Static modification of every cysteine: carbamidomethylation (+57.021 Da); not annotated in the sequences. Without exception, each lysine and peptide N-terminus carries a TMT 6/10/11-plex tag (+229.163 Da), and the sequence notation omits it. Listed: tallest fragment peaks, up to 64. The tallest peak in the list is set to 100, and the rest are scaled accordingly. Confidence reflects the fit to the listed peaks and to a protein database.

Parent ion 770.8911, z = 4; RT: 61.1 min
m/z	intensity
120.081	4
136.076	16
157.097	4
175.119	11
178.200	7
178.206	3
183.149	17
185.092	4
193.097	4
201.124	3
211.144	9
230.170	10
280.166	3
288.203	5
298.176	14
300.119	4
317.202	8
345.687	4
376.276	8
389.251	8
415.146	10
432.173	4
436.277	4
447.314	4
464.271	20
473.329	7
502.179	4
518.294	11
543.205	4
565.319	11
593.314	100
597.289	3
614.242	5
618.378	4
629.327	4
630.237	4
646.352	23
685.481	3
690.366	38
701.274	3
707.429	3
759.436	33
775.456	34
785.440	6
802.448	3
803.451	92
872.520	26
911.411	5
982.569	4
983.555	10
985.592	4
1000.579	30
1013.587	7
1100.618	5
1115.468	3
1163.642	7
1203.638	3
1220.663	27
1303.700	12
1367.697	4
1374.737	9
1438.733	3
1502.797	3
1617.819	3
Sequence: SFEPLPISPSDDQAM[Oxidation]GYQLLQETIR
How sure: 99%
Other contenders: none in contention
Mods: oxidation on M15 | Calculated mass: 3079.5375 Da | Mass error: -0.7 ppm | Bond coverage: 19 of 24 | From protein: N-fatty-acyl-amino acid synthase/hydrolase PM20D1 (Pm20d1, Q8C165) | Protein positions: 394-418 | Order not fixed by the main ion series: P6-I7, P9-Q13
Assigned peaks:
  120.081 immonium F
  136.076 immonium Y
  157.097 int. SP-CO
  175.119 y1
  183.149 int. PL-CO
  185.092 int. SP
  201.124 int. IS
  211.144 int. PL
  230.170 cleaved tag
  280.166 int. PIS-H2O
  288.203 y2
  298.176 int. PIS
  300.119 int. PSD
  317.202 b1
  389.251 y3
  415.146 int. PSDD
  436.277 a2
  464.271 b2
  518.294 y4
  543.205 int. PSDDQ
  565.319 a3
  593.314 b3
  597.289 int. PISPSD
  614.242 int. PSDDQA
  629.327 y5-NH3
  646.352 y5
  690.366 b4
  759.436 y6
  775.456 a5
  785.440 b5-H2O
  803.451 b5
  872.520 y7
  982.569 y8-H2O
  983.555 y8-NH3
  985.592 a7
  1000.579 y8
  1013.587 b7
  1100.618 b8
  1163.642 y9
  1203.638 y10-NH3
  1220.663 y10
  1303.700 y11-CH4SO
  1367.697 y11
  1374.737 y12-CH4SO
  1438.733 y12
  1502.797 y13-CH4SO
  1617.819 y14-CH4SO

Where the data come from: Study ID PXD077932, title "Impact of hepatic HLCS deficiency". Source organism: Mus musculus. Sample conditions: run type: fraction series; material: liver; genotype: Hlcs floxed; time: 24 h fasted; tmt mix: eGFP-injected control and iCre-injected Hlcs liver knockout; fraction: 1. Enzyme used for proteolysis: trypsin. Instrument: Orbitrap Fusion Lumos, HCD.